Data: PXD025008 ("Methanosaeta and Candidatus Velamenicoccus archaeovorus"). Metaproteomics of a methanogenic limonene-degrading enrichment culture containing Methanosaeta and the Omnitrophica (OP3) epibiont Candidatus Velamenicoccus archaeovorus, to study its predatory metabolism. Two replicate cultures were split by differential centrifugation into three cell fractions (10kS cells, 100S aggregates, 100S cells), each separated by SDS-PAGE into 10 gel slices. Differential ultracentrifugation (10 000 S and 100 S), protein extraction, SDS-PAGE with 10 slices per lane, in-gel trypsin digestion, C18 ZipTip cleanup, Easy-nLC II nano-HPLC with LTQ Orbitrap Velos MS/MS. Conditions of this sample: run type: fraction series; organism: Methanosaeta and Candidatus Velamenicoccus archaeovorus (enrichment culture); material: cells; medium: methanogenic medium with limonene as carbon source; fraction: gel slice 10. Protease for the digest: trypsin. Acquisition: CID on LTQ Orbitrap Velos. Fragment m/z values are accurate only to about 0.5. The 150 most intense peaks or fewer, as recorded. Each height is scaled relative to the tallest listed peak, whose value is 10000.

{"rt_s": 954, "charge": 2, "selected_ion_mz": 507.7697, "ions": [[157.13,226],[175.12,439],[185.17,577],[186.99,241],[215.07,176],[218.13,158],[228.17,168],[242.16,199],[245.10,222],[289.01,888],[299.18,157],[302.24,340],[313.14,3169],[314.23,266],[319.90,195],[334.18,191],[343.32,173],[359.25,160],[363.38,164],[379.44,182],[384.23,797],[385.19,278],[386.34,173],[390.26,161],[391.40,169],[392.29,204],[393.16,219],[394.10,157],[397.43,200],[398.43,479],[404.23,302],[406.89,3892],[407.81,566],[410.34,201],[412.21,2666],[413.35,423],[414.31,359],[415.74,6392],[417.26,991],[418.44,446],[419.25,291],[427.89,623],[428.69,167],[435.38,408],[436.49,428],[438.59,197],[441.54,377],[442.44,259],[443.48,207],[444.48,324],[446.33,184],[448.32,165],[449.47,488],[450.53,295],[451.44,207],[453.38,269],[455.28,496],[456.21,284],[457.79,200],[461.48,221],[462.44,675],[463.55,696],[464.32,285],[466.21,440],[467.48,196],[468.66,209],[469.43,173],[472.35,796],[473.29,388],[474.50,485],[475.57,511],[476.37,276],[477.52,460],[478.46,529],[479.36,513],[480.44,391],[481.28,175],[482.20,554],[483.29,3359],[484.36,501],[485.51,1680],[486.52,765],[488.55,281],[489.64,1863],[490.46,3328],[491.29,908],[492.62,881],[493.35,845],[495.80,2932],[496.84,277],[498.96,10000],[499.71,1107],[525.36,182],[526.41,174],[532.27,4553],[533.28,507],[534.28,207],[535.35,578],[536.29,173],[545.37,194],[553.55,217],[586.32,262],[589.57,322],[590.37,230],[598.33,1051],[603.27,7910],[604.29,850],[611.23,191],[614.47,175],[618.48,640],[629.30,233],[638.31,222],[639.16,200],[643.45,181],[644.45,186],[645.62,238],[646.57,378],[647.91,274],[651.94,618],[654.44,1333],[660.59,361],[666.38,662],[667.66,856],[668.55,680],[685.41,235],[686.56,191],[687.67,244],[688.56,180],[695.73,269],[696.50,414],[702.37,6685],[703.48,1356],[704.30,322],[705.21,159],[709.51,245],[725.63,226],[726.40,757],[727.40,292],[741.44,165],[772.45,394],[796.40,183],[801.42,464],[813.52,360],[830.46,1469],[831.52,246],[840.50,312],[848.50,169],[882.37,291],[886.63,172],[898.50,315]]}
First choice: ALQVADQNR
Reliability: 0.99
Formula: C41H71N15O15 | Theoretical neutral mass: 1013.5254 Da | Precursor error: -0.6 ppm | Share of listed intensity explained: 53% | Cleavages seen: 7 of 8 | Precursor neutral mass: 1013.525 Da | Stretches of unproven order: A1-L2
Explained peaks: 175.12 [y1]; 185.17 [b2]; 313.14 [b3]; 406.89 [y7-H2O^2]; 412.21 [b4]; 413.35 [b4 iso1]; 415.74 [y7^2]; 417.26 [y3]; 483.29 [b5]; 484.36 [b5 iso1]; 498.96 [precursor-H2O^2]; 532.27 [y4]; 533.28 [y4 iso1]; 598.33 [b6]; 603.27 [y5]; 604.29 [y5 iso1]; 702.37 [y6]; 703.48 [y6 iso1]; 726.40 [b7]; 727.40 [b7 iso1]; 830.46 [y7]; 831.52 [y7 iso1]; 840.50 [b8]